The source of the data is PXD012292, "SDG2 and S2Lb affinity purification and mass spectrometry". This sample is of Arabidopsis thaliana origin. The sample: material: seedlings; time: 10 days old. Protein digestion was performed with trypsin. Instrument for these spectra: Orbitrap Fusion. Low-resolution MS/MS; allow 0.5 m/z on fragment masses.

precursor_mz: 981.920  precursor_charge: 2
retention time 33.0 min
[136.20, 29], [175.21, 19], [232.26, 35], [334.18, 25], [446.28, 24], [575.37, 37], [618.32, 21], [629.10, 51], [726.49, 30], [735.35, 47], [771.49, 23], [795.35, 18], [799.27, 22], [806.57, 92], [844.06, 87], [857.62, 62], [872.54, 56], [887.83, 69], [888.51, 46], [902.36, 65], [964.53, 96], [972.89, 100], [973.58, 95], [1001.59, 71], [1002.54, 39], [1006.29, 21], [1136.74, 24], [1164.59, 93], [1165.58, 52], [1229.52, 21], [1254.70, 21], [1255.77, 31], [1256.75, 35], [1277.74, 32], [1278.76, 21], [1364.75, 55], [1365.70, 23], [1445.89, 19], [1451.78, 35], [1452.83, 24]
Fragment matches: 136.20 = Y immonium; 175.21 = y1; 232.26 = y2; 334.18 = b3-H2O; 446.28 = y4; 575.37 = y5; 726.49 = y12²⁺; 735.35 = y6; 771.49 = a7; 799.27 = b7; 806.57 = y13²⁺; 872.54 = y7; 972.89 = precursor-H2O²⁺; 1001.59 = y8; 1002.54 = y8 iso1; 1164.59 = y9; 1165.58 = y9 iso1; 1277.74 = y10; 1278.76 = y10 iso1; 1364.75 = y11; 1365.70 = y11 iso1; 1451.78 = y12; 1452.83 = y12 iso1
ID: STYC[+57.0215]SSLYEHC[+57.0215]ETIGR
P(correct): 99%
Modifications: carbamidomethylation on C4 and carbamidomethylation on C11
Formula: C81H123N23O30S2
Theoretical neutral mass: 1961.8248 Da
Explained intensity: 56%
Backbone bonds with an ion: 12 of 15
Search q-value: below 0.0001
Residues the ladder does not order: S1-Y3, T13-I14